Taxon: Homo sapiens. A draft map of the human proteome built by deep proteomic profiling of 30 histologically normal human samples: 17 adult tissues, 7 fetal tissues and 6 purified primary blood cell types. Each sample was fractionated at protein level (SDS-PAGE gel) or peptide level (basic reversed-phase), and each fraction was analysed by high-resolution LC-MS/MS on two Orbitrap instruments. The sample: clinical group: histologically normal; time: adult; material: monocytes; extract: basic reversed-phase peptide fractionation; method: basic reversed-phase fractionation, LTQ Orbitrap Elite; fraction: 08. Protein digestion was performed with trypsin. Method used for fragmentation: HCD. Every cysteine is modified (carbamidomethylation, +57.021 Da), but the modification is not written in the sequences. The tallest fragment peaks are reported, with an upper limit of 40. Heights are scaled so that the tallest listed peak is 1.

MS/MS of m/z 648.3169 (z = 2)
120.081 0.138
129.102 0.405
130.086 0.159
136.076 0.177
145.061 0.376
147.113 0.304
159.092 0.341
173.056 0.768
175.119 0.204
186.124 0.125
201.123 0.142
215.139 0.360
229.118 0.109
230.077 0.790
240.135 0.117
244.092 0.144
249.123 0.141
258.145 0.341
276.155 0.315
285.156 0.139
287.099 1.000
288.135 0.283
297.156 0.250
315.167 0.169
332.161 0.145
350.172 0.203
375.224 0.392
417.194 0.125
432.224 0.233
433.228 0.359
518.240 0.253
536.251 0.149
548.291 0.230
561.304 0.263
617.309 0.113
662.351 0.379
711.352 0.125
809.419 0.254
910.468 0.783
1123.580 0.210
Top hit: [+43.0058]-EGGVTFTWVEK (confidence 0.99)
Modifications: carbamylation on the N-terminus; Elemental formula: C59H86N14O19; Monoisotopic mass: 1294.6194 Da; Error: -0.1 ppm; Matched intensity: 74%; Bonds covered: 10 of 10; Observed mass: 1294.619 Da; Stretches of unproven order: none
Interpreted peaks:
120.081 0.138 "Imm-F"
129.102 0.405 "y1-H2O"
130.086 0.159 "y1-NH3"
136.076 0.177 "?"
145.061 0.376 "a1"
147.113 0.304 "y1"
159.092 0.341 "Imm-W"
173.056 0.768 "b1"
175.119 0.204 "?"
186.124 0.125 "?"
201.123 0.142 "VT internal"
215.139 0.360 "?"
229.118 0.109 "VE internal"
230.077 0.790 "b2"
240.135 0.117 "?"
244.092 0.144 "?"
249.123 0.141 "TF internal"
258.145 0.341 "y2-H2O"
276.155 0.315 "y2"
285.156 0.139 "?"
287.099 1.000 "b3"
288.135 0.283 "TW internal"
297.156 0.250 "?"
315.167 0.169 "GGVT internal"
332.161 0.145 "TFT-H2O internal"
350.172 0.203 "TFT internal"
375.224 0.392 "y3"
417.194 0.125 "?"
432.224 0.233 "?"
433.228 0.359 "?"
518.240 0.253 "?"
536.251 0.149 "TFTW internal"
548.291 0.230 "?"
561.304 0.263 "y4"
617.309 0.113 "?"
662.351 0.379 "y5"
711.352 0.125 "?"
809.419 0.254 "y6"
910.468 0.783 "y7"
1123.580 0.210 "y10"